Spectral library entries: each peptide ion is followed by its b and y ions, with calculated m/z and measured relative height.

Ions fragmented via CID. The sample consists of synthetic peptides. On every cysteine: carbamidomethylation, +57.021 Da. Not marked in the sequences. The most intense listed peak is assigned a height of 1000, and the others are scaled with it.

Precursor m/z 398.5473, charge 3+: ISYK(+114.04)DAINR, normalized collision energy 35
(175.119,90) = y1,
(201.123,250) = b2,
(201.627,40) = y3++,
(237.145,80) = y4++,
(289.162,540) = y2,
(294.659,50) = y5++,
(303.666,250) = b4++,
(361.179,250) = b5++,
(364.187,40) = b3,
(402.246,30) = y3,
(415.728,90) = y6++,
(453.240,160) = b7++,
(473.283,190) = y4,
(497.259,1000) = y7++,
(510.261,10) = b8++,
(540.775,570) = y8++,
(588.310,170) = y5,
(606.325,60) = b4,
(721.352,70) = b5,
(792.389,110) = b6

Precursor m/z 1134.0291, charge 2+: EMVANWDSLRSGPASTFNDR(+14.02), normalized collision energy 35
(565.273,40) = y4,
(611.302,30) = y11++,
(666.321,20) = y5,
(667.844,20) = y12++,
(711.360,1000) = y13++,
(753.353,50) = y6,
(768.874,30) = y14++,
(824.390,20) = y7,
(846.345,40) = b7,
(851.896,20) = b16++,
(861.913,20) = y15++,
(918.935,50) = y16++,
(921.442,110) = y8,
(925.431,20) = b17++,
(954.453,40) = y17++,
(978.464,130) = y9,
(1003.988,110) = y18++,
(1039.965,10) = b19++,
(1046.461,20) = b9,
(1065.496,220) = y10,
(1069.508,290) = y19++,
(1202.562,100) = b10,
(1289.594,40) = b11,
(1346.616,60) = b12,
(1421.713,70) = y13,
(1443.669,20) = b13,
(1514.706,20) = b14,
(1601.738,20) = b15,
(1702.785,20) = b16,
(1849.854,50) = b17,
(1963.897,20) = b18

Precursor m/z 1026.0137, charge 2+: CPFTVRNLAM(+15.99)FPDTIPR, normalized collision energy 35
(385.256,30) = y3,
(405.159,20) = b3,
(486.303,1000) = y4,
(494.755,10) = b8++,
(496.747,10) = y8++,
(506.207,20) = b4,
(530.274,10) = b9++,
(588.808,20) = y10++,
(601.330,20) = y5,
(603.792,20) = b10++,
(605.275,20) = b5,
(698.383,110) = y6,
(723.880,10) = y12++,
(725.852,20) = b12++,
(761.376,60) = b6,
(773.414,50) = y13++,
(783.366,20) = b13++,
(823.938,10) = y14++,
(833.889,40) = b14++,
(845.452,110) = y7,
(875.419,20) = b7,
(890.431,100) = b15++,
(897.472,200) = y15++,
(938.958,20) = b16++,
(945.998,30) = y16++,
(988.503,70) = b8,
(992.487,90) = y8,
(1059.540,40) = b9,
(1063.524,20) = y9,
(1176.608,30) = y10,
(1206.576,40) = b10,
(1290.651,70) = y11,
(1353.644,60) = b11,
(1446.752,20) = y12,
(1450.697,10) = b12,
(1565.724,710) = b13,
(1666.772,30) = b14,
(1779.856,70) = b15,
(1876.908,10) = b16